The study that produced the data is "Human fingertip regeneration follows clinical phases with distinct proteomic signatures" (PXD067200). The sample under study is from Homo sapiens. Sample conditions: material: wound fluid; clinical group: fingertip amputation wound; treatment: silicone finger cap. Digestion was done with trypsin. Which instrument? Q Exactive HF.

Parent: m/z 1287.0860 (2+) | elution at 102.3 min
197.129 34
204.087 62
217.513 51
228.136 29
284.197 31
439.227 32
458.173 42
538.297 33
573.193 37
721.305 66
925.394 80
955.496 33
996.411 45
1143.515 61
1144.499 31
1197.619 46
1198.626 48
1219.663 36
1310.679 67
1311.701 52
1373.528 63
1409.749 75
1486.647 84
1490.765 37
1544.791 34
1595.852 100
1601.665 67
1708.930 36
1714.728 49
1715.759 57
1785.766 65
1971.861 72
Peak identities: 721.31 [y6], 925.39 [y8 +GF], 1143.52 [y10 +FA], 1373.53 [y12 +DD], 1486.65 [y13 +L], 1601.67 [y14 +D], 1714.73 [y15 +L], 1785.77 [y16 +A], 1971.86 [y17 +W], 228.14 [b3 +GLG], 439.23 [b6-CH4SO], 538.30 [b7-CH4SO]
First choice: GLGGAM(ox)VWALDLDDFAGFSC(cam)NQGR
Confidence: fairly confident, 90%
Also possible: n/a
Mods: oxidation on M6 and carbamidomethylation on C20
Monoisotopic mass: 2572.1475 Da
Backbone bonds with an ion: 10 of 23
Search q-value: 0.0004
Observed mass: 2572.157 Da
Order not shown by the fragments: G1-G3, G4-V7, F15-A16, G17-F18, S19-R24